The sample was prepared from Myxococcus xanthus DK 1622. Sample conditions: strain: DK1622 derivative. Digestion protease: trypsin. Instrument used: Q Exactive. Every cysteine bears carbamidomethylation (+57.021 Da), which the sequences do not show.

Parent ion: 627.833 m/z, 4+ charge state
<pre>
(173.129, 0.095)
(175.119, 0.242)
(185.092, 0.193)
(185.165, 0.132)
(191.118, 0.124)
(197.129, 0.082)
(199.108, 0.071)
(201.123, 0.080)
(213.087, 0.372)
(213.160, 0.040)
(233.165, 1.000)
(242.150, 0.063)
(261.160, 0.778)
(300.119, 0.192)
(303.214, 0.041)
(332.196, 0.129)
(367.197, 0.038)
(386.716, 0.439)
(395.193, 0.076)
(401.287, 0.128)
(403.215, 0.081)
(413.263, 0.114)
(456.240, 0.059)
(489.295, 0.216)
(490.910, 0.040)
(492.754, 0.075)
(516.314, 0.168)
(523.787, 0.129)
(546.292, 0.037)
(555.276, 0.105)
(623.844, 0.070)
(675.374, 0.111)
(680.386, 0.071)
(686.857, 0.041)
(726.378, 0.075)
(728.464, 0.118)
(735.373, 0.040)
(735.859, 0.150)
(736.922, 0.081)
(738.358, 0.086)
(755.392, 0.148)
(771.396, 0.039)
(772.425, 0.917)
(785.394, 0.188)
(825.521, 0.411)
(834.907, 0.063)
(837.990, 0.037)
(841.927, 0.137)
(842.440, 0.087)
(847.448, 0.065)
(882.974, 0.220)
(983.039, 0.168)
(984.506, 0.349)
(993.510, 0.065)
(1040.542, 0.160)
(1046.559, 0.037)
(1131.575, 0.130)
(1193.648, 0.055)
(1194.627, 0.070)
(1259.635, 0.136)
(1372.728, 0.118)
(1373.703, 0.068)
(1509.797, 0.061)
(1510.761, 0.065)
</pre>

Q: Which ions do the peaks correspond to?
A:
175.12  y1
303.21  y2
489.30  y3
675.37  y4
772.43  y5
386.72  y5 2+
984.51  y7
492.75  y7 2+
1131.58  y8
1259.64  y9
1372.73  y10
686.86  y10 2+
755.39  y11 2+
847.45  y13 2+
882.97  y14 2+
983.04  y16 2+
1040.54  y17 2+
726.38  y18 3+
261.16  b2
332.20  b3
233.17  a2
173.13  internal SL-CO
185.09  internal PD-CO
201.12  internal SL
213.09  internal PD
242.15  internal LQ
300.12  internal PDS
555.28  internal PDSLAA

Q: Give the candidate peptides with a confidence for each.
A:
#1 IFAPDSLAAIHLQFPDPWWKR	99%
Probable co-eluting peptide: TPSFIMGVTGHRGEVLPVLDLLR, 4+, precursor 627.60. Ions: b2 199.11, y3 401.29, y4 516.31, b5 546.29, y6 728.46, y7 825.52